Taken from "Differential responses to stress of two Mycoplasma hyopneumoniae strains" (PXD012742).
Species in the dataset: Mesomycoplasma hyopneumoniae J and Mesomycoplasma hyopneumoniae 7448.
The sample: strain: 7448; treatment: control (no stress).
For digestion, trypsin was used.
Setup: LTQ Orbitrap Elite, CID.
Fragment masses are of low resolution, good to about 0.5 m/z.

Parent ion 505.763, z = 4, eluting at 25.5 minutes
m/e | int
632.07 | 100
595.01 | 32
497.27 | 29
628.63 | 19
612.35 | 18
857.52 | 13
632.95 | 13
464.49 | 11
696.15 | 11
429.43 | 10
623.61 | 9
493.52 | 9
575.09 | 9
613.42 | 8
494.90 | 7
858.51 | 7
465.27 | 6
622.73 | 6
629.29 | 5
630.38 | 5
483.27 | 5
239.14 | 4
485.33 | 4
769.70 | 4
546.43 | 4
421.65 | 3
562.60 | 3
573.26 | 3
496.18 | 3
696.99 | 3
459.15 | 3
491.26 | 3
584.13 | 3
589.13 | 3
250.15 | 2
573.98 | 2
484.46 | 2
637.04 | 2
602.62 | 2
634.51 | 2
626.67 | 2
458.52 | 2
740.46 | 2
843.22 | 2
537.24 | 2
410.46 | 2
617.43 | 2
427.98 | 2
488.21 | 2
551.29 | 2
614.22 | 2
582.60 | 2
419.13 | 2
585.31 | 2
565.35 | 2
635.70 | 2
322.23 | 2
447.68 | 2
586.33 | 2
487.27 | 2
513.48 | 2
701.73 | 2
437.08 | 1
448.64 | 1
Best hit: HTPFFKNYKPQFYFR (almost certain, 99%)
Modified residues: none
Monoisotopic mass: 2019.0155 Da
Share of listed intensity explained: 62%
Bonds covered: 10 of 14
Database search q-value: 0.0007
Protein match: Elongation factor Tu (tuf, Q4A9G1)
Protein's organism: Mesomycoplasma hyopneumoniae
Observed mass: 2019.023 Da
Order not fixed by the main ion series: P10-F12, Y13-R15
Assigned peaks: [(485.33, "y3"), (857.52, "y6"), (429.43, "y6 2+"), (493.52, "y7 2+"), (575.09, "y8 2+"), (632.07, "y9 2+"), (696.15, "y10 2+"), (464.49, "y10 3+"), (843.22, "y12 2+"), (595.01, "y13 3+"), (628.63, "y14 3+"), (239.14, "b2"), (483.27, "b4"), (612.35, "b5-H2O"), (740.46, "b6-H2O"), (484.46, "b4 isotope"), (613.42, "b5-H2O isotope"), (858.51, "y6 isotope")]